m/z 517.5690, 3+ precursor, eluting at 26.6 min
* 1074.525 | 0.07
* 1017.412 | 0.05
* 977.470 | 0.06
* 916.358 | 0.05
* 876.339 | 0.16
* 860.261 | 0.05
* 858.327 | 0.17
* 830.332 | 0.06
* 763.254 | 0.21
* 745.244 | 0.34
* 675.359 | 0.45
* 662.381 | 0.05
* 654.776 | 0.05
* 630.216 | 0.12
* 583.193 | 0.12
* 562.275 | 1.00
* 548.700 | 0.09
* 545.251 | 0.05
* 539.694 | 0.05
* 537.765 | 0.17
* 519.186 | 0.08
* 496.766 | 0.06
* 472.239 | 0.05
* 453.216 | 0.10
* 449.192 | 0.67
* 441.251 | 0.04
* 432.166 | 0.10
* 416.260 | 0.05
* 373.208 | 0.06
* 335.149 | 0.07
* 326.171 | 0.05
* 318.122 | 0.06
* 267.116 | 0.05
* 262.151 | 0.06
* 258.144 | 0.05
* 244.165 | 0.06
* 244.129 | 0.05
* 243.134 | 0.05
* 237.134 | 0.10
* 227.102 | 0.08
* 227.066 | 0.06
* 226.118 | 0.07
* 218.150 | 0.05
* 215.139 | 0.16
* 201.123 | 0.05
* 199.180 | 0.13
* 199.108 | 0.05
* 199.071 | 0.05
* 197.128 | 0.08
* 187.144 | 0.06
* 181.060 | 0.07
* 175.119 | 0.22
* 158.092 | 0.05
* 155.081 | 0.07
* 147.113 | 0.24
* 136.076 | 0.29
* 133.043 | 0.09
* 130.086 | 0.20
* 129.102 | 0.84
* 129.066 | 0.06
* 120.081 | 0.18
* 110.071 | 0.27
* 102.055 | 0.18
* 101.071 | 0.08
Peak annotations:
m/z 175.119: y1 +R
m/z 335.149: y2 +C[Carbamidomethyl]
m/z 449.192: y3 +N
m/z 562.275: y4 +I
m/z 675.359: y5 +L
m/z 763.254: b6
m/z 876.339: b7 +I
m/z 158.092: y1-NH3
m/z 318.122: y2-NH3
m/z 432.166: y3-NH3
m/z 545.251: y4-NH3
m/z 227.066: b2-H2O
m/z 630.216: b5-H2O
m/z 745.244: b6-H2O
m/z 858.327: b7-H2O
m/z 102.055: a1
m/z 244.129: internal KD
m/z 472.239: internal KDDI
m/z 519.186: internal DC[Carbamidomethyl]KD
m/z 133.043: immonium C(cam)
Top candidate: EDC[Carbamidomethyl]KDDILINC[Carbamidomethyl]R
Assignment confidence: 99%
Calculated mass: 1549.6865 Da
Precursor error: -0.8 ppm
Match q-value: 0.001
Protein match: DDB1- and CUL4-associated factor 6 (DCAF6, Q58WW2)
Protein positions: 180-191
Organism: Homo sapiens
Stretches of unproven order: E1-D6

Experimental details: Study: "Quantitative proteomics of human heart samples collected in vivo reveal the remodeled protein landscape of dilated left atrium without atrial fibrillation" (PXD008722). The sample analysed here came from Homo sapiens. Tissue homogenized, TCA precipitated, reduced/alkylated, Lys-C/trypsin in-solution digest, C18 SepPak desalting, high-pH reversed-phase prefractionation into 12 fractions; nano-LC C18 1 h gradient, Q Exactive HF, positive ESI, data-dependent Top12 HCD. Conditions of this sample: material: right atrium biopsy; clinical group: mitral valve regurgitation; fraction: 11. Protease for the digest: trypsin. Precursor fragmentation: HCD.